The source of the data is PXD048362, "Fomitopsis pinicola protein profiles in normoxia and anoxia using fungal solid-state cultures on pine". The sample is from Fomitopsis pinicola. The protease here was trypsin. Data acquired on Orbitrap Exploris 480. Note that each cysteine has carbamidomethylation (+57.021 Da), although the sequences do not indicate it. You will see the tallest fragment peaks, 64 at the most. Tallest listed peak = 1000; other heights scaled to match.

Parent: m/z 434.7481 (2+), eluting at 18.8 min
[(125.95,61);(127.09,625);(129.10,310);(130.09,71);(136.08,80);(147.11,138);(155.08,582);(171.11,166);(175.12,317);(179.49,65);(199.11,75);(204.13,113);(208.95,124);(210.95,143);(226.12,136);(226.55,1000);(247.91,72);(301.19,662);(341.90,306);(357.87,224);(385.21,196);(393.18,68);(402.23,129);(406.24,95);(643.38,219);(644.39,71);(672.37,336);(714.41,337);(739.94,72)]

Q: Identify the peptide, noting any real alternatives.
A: GPAGALTPGK
Estimated probability: 0.99

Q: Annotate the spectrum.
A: 147.11 = y1; 204.13 = y2; 301.19 = y3; 402.23 = y4; 643.38 = y7; 714.41 = y8; 406.24 = y9 2+; 155.08 = b2; 226.12 = b3; 129.10 = y1-H2O; 130.09 = y1-NH3; 385.21 = y4-NH3; 127.09 = a2; 171.11 = internal TP-CO; 199.11 = internal TP

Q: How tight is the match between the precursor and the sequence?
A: Error +0.3 ppm vs. calculated m/z 434.7480.

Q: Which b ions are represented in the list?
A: b2 and b3.